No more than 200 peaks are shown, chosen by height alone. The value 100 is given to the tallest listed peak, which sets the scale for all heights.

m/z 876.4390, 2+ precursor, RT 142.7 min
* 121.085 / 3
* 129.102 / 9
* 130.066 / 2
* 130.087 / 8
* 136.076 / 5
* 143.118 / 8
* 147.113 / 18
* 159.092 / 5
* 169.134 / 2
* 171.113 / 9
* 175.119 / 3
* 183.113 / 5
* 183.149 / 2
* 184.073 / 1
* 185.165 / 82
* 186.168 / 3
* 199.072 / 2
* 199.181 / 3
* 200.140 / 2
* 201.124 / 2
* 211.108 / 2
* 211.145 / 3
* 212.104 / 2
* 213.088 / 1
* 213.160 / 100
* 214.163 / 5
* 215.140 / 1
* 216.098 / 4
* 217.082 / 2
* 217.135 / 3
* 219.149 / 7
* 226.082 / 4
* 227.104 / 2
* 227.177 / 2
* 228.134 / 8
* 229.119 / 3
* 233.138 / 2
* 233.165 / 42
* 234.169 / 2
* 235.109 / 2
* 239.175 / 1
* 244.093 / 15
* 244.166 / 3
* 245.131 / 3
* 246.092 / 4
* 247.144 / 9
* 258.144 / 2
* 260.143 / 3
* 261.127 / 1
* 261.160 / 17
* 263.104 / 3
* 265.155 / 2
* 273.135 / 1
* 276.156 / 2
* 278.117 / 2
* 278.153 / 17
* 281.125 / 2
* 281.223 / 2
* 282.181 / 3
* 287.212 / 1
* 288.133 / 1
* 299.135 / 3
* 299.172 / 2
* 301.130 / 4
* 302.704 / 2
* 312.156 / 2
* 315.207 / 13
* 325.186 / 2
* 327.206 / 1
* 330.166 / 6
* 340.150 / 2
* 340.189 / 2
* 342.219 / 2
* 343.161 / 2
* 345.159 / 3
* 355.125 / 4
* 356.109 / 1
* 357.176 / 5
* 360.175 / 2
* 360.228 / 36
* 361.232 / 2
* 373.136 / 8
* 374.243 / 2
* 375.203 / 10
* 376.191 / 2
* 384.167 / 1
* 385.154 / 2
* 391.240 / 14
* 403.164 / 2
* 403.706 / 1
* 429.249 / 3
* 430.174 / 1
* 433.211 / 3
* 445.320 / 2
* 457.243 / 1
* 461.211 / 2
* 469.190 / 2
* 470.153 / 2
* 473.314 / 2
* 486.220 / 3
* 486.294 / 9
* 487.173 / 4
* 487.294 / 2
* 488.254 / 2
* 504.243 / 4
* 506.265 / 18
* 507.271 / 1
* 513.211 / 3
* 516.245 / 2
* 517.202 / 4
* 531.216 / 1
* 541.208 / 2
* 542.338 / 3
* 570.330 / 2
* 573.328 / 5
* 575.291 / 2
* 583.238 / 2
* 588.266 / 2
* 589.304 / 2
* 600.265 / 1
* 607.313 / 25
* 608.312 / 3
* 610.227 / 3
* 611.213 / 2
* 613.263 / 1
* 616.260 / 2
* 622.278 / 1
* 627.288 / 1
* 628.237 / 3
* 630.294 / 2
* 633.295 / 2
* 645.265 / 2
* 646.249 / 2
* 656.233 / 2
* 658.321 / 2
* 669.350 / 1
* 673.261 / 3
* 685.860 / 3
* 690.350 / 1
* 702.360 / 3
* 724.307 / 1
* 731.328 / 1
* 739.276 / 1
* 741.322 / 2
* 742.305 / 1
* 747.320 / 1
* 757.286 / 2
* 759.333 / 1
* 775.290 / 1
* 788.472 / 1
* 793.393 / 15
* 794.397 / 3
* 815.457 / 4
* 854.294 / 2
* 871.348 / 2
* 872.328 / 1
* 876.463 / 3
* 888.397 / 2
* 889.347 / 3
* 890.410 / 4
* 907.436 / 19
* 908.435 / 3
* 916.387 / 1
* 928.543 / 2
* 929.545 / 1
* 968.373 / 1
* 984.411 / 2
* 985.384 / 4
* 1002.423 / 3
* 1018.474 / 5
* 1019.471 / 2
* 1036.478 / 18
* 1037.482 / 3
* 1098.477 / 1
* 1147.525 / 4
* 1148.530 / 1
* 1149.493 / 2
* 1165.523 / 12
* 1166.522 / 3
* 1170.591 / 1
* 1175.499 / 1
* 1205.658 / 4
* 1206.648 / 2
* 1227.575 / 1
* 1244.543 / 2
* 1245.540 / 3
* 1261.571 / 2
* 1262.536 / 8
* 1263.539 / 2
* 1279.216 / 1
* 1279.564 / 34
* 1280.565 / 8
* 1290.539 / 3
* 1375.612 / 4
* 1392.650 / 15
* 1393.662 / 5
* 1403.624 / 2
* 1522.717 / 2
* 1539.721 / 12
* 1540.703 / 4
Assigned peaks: 147.11 is y1+ | 278.15 is y2+ | 391.24 is y3+ | 506.27 is y4+ | 607.31 is y5+ | 793.39 is y6+ | 907.44 is y7+ | 1036.48 is y8+ | 1165.52 is y9+ | 1279.56 is y10+ | 1392.65 is y11+ | 1539.72 is y12+ | 213.16 is b2+ | 360.23 is b3+ | 473.31 is b4+ | 129.10 is y1-H2O+ | 130.09 is y1-NH3+ | 260.14 is y2-H2O+ | 261.13 is y2-NH3+ | 488.25 is y4-H2O+ | 589.30 is y5-H2O+ | 890.41 is y7-NH3+ | 1018.47 is y8-H2O+ | 1262.54 is y10-NH3+ | 1375.61 is y11-NH3+ | 342.22 is b3-H2O+ | 570.33 is b5-NH3+ | 185.17 is a2+ | 445.32 is a4+ | 199.07 is TD-H2O internal | 200.14 is LN-CO internal | 201.12 is DL-CO internal | 216.10 is NE-CO internal | 217.08 is TD internal | 217.14 is LM-CO internal | 219.15 is VF-CO internal | 226.08 is NE-H2O internal | 228.13 is LN internal | 229.12 is DL internal | 233.17 is FL-CO internal | 244.09 is NE internal | 245.13 is LM internal | 247.14 is VF internal | 261.16 is FL internal | 273.14 is NW-CO internal | 288.13 is WT internal | 301.13 is NW internal | 312.16 is TDL-H2O internal | 330.17 is TDL internal | 355.13 is NEE-H2O internal | 357.18 is LNE internal | 373.14 is NEE internal | 375.20 is FLN internal | 385.15 is WTD-H2O internal | 403.16 is WTD internal | 430.17 is ENW internal | 461.21 is TDLM internal | 486.22 is LNEE internal | 504.24 is FLNE internal | 516.25 is WTDL internal | 517.20 is NWTD internal | 159.09 is immonium W | 186.17 is a2+ 13C | 214.16 is b2+ 13C | 234.17 is FL-CO internal 13C | 361.23 is b3+ 13C | 507.27 is y4+ 13C | 608.31 is y5+ 13C | 794.40 is y6+ 13C | 908.44 is y7+ 13C | 1019.47 is y8-H2O+ 13C | 1037.48 is y8+ 13C | 1166.52 is y9+ 13C | 1263.54 is y10-NH3+ 13C | 1280.57 is y10+ 13C | 1393.66 is y11+ 13C
Leading candidate: LVFLNEENWTDLMK 99%
PTMs: none
Precursor error: +2.0 ppm
Intensity explained: 71%
Bonds covered: 12 of 13
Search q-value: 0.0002
Protein: Thioredoxin-related transmembrane protein 1 (dpy-11, G5EC91)
Protein's organism: Caenorhabditis elegans
Measured neutral mass: 1750.863 Da

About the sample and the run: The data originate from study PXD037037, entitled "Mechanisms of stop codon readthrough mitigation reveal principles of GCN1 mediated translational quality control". The study covers Caenorhabditis elegans and Homo sapiens. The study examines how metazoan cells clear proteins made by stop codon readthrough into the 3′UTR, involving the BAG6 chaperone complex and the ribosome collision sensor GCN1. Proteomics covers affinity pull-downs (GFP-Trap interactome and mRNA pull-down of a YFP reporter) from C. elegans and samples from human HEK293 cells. Proteins were proteolysed with trypsin. Tandem mass spectra were obtained on Q Exactive HF by means of HCD fragmentation.